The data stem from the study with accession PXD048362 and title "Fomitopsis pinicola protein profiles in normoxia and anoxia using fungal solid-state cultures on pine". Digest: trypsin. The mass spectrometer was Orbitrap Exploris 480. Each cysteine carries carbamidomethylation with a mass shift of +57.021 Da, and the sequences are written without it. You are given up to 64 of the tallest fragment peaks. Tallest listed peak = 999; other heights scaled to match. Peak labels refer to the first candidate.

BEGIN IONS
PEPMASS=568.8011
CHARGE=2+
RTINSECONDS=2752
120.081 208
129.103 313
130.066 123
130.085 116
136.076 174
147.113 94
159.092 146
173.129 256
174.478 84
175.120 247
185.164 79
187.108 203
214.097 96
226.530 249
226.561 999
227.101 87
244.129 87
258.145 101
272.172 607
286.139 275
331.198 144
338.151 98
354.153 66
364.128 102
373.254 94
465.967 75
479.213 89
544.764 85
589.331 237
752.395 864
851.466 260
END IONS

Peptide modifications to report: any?
No modifications to list.

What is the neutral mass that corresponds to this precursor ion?
It is 1135.588 Da, since (m/z − 1.00728) × 2 gives that value.

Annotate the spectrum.
y1 +R (175.120), y3 +VV (373.254), y5 +SE (589.331), y6 +Y (752.395), y7 +V (851.466), b3 +GDI (286.139), a3 (258.145), int. VYSE (479.213), imm. Y (136.076)

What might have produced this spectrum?
GDIVYSEVVR
Match confidence: 0.99

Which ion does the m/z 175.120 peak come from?
You are looking at y1 at m/z 175.120, which corresponds to the last residue (R), charge 1+.

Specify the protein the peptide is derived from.
Fatty acid synthase subunit alpha (DAEQUDRAFT_367722, A0A165PA52, Daedalea quercina), residues 2567 to 2576; it is shared, with other genes numbering 1.